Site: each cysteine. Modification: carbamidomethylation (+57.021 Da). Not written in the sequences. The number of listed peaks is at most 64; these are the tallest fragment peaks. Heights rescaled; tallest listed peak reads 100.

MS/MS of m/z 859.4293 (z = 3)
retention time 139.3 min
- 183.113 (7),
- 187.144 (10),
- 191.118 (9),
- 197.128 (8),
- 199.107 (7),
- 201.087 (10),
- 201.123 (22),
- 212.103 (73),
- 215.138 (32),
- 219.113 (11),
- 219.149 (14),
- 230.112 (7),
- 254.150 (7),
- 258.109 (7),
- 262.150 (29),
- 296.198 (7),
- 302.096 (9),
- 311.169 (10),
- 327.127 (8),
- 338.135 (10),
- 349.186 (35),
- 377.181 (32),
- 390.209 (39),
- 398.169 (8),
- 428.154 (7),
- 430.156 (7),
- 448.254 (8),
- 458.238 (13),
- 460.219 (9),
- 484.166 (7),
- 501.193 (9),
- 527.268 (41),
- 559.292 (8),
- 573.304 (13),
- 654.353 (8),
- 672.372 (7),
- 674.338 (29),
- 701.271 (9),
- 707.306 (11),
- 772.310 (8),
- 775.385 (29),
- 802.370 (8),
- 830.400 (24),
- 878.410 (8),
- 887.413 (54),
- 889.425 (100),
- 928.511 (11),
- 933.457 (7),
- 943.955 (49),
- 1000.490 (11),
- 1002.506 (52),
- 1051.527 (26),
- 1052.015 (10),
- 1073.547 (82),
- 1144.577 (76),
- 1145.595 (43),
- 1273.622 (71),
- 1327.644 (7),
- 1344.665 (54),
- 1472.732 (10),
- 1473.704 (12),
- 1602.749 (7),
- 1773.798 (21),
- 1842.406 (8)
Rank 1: GTAFVTLLNGEQ[+0.9840]AEAAINTFHQSR
Confidence: more likely than not, 65%
Also possible: GTAFVTLLN[+0.9840]GEQAEAAINTFHQSR (less likely, 35%)
Protein: Ribonucleoprotein PTB-binding 1 (Raver1, Q9CW46)
Residues: 94-117
Organism: Mus musculus
Precursor neutral mass: 2575.266 Da
Assignments (top candidate): y7 = 889.425 | y9 = 1073.547 | y10 = 1144.577 | b3-H2O = 212.103 | y11 = 1273.622 | y12 = 1344.665 | y16(2+) = 887.413 | y8 = 1002.506 | y17(2+) = 943.955 | y4 = 527.268 | y3 = 390.209 | a4 = 349.186 | b4 = 377.181 | internal-TL = 215.138 | y5 = 674.338 | y6 = 775.385 | y2 = 262.150 | y15(2+) = 830.400 | internal-VT = 201.123 | y16 = 1773.798 | b5-H2O = 458.238 | y13 = 1473.704 | y18(2+) = 1000.490 | internal-AF = 219.113 | internal-TL-CO = 187.144 | internal-Q[+0.9840]A = 201.087 | internal-AF-CO = 191.118 | internal-TL-H2O = 197.128 | y16-H2O(2+) = 878.410 | b6-H2O = 559.292 | y12-NH3 = 1327.644 | internal-VT-H2O = 183.113 | b7-H2O = 672.372 | y14 = 1602.749 | b3 = 230.112 | internal-NGEQ[+0.9840] = 430.156

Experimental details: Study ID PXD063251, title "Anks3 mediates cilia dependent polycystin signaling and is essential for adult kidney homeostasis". The material is from Mus musculus. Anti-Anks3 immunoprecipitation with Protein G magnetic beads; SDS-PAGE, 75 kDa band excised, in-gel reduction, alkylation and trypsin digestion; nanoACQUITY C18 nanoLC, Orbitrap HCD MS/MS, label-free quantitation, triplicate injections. The protease here was trypsin. Instrument used: Q Exactive Plus.